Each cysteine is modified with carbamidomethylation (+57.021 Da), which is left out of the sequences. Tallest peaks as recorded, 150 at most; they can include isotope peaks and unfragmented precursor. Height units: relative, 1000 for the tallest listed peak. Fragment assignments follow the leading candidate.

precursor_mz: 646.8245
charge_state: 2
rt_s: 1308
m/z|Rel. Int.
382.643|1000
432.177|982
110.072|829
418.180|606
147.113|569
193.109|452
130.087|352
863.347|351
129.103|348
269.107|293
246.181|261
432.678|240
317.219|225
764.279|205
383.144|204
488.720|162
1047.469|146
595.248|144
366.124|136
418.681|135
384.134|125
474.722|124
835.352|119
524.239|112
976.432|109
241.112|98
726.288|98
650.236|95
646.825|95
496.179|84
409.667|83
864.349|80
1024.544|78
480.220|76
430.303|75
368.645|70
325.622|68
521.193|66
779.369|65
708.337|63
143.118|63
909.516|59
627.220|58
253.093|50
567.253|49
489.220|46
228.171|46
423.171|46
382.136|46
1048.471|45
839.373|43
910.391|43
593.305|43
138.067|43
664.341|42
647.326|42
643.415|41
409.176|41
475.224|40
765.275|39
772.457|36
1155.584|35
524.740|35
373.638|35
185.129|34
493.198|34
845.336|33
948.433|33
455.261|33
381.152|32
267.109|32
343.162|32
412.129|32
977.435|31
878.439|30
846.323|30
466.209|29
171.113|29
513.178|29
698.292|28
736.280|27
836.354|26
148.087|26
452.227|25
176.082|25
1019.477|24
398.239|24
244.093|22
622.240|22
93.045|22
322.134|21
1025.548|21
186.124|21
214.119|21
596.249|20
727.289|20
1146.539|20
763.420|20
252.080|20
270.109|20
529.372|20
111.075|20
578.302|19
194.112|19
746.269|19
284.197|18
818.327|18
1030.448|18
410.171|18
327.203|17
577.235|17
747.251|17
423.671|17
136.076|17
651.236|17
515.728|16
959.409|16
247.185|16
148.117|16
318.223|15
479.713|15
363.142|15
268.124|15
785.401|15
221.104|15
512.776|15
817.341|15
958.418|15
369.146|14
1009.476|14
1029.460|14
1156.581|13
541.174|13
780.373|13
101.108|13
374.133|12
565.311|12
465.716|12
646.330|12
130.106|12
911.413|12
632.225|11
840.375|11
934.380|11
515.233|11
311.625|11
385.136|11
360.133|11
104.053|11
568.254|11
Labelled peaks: 147.113 y1 +K | 246.181 y2 +V | 317.219 y3 +A | 430.303 y4 +I | 529.372 y5 +V | 643.415 y6 +N | 772.457 y7 +E | 909.516 y8 +H | 455.261 y8 2+ | 1024.544 y9 +D | 512.776 y9 2+ | 1155.584 y10 +M | 269.107 b2 +HM | 384.134 b3 +D | 521.193 b4 +H | 650.236 b5 +E | 325.622 b5 2+ | 764.279 b6 +N | 382.643 b6 2+ | 863.347 b7 +V | 432.177 b7 2+ | 976.432 b8 +I | 488.720 b8 2+ | 1047.469 b9 +A | 524.239 b9 2+ | 1146.539 b10 +V | 129.103 y1-H2O | 130.087 y1-NH3 | 228.171 y2-H2O | 366.124 b3-H2O | 632.225 b5-H2O | 746.269 b6-H2O | 747.251 b6-NH3 | 373.638 b6-H2O 2+ | 374.133 b6-NH3 2+ | 845.336 b7-H2O | 846.323 b7-NH3 | 423.171 b7-H2O 2+ | 958.418 b8-H2O | 959.409 b8-NH3 | 479.713 b8-H2O 2+ | 1029.460 b9-H2O | 1030.448 b9-NH3 | 515.233 b9-H2O 2+ | 515.728 b9-NH3 2+ | 241.112 a2 | 493.198 a4 | 622.240 a5 | 736.280 a6 | 835.352 a7 | 948.433 a8 | 1019.477 a9 | 646.825 prec 2+ | 143.118 int(AV-CO) | 171.113 int(AV) | 185.129 int(IA) | 186.124 int(NV-CO) | 214.119 int(NV) | 244.093 int(EN) | 253.093 int(DH) | 267.109 int(HE) | 284.197 int(VIA) | 327.203 int(NVI) | 343.162 int(ENV) | 363.142 int(HEN-H2O) | 381.152 int(HEN) | 382.136 int(DHE) | 398.239 int(NVIA) | 480.220 int(HENV) | 496.179 int(DHEN) | 513.178 int(MDHE) | 101.108 K immonium | 104.053 M immonium | 110.072 H immonium | 111.075 H immonium M+1 | 130.106 y1-H2O M+1 | 148.117 y1 M+1 | 247.185 y2 M+1 | 270.109 b2 M+1 | 318.223 y3 M+1 | 383.144 b6 2+ M+1 | 385.136 b3 M+1 | 423.671 b7-H2O 2+ M+1 | 432.678 b7 2+ M+1 | 489.220 b8 2+ M+1 | 524.740 b9 2+ M+1 | 647.326 prec 2+ M+1 | 651.236 b5 M+1 | 836.354 a7 M+1 | 864.349 b7 M+1 | 977.435 b8 M+1 | 1025.548 y9 M+1 | 1048.471 b9 M+1 | 1156.581 y10 M+1
ID: HMDHENVIAVK
Probability: 99%
PTMs: none; Chemical formula: C55H89N17O17S; Error: +0.1 ppm; Intensity explained: 76%; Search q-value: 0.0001; Measured neutral mass: 1291.634 Da

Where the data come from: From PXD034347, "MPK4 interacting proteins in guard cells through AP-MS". Organism(s): Arabidopsis thaliana. Experimental condition: treatment: bait: anti-FLAG immunoprecipitation; extract: anti-FLAG immunoprecipitate. Cleaved with trypsin. Instrument: Q Exactive, HCD.